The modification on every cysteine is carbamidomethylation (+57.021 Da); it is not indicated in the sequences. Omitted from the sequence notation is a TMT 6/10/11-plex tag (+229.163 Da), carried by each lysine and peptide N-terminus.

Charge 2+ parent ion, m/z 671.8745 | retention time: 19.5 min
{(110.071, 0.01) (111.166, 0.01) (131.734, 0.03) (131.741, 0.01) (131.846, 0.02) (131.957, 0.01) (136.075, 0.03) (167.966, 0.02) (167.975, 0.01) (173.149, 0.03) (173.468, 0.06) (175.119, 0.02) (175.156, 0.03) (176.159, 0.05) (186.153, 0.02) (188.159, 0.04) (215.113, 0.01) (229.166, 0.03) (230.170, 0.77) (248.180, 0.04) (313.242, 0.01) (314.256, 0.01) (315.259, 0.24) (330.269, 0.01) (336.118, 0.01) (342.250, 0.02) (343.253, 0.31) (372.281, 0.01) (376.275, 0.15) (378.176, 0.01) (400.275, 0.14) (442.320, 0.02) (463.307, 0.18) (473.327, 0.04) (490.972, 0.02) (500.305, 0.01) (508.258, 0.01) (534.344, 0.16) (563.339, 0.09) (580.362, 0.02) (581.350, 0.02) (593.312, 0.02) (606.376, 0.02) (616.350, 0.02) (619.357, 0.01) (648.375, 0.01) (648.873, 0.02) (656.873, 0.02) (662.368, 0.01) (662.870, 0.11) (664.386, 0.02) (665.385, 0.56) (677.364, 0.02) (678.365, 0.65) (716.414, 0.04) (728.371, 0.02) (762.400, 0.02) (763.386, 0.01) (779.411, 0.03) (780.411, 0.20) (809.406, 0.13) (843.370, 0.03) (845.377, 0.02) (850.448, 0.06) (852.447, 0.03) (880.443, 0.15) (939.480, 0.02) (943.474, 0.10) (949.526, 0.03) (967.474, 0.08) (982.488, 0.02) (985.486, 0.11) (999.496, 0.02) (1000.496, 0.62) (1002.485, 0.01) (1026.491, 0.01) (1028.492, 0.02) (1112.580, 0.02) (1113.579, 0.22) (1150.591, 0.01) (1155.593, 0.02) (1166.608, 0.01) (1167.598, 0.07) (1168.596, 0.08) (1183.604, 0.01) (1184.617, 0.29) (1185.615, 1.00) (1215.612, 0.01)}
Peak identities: y1 +K at 376.28, y2 +S at 463.31, y3 +A at 534.34, y4 +M at 665.39, y5 +D at 780.41, y6 +Y at 943.47, y7 +G at 1000.50, b1 +I at 343.25, b2 +G at 400.28, b3 +Y at 563.34, b4 +D at 678.37, b5 +M at 809.41, b6 +A at 880.44, b7 +S at 967.47, y5-H2O at 762.40, y5-NH3 at 763.39, y7-H2O at 982.49, a1 at 315.26, a2 at 372.28, a6 at 852.45, a7 at 939.48, prec-H2O^2 at 662.87, int. GYD at 336.12, imm Y at 136.08, tag ion at 230.17
Top candidate: IGYDMASK (99%)
Modifications: only the fixed ones
Chemical formula: C54[13C]8H101N11[15N]2O17S
Calculated monoisotopic mass: 1341.7368 Da
Explained intensity: 62%
Species: Chaetomium thermophilum
Stretches of unproven order: none
Probably mixed in: LGSEYAVYGR, charge 2, m/z 672.36; its peaks: y1 at 175.12, b4 at 616.35, y6 at 728.37, b5 at 779.41, b6 at 850.45, b8 at 1112.58

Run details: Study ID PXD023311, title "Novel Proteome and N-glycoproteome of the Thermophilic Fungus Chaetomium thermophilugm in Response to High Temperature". The biological source of the sample is Thermochaetoides thermophila. The sample: strain: CGMCC 3.17990; material: mycelium; medium: CCM medium; time: 3 days growth; temperature: 30, 50 and 55 °C mixed in one TMT set; fraction: 8. The protease here was trypsin. The mass spectrometer used was Q Exactive Plus, with HCD as the fragmentation method.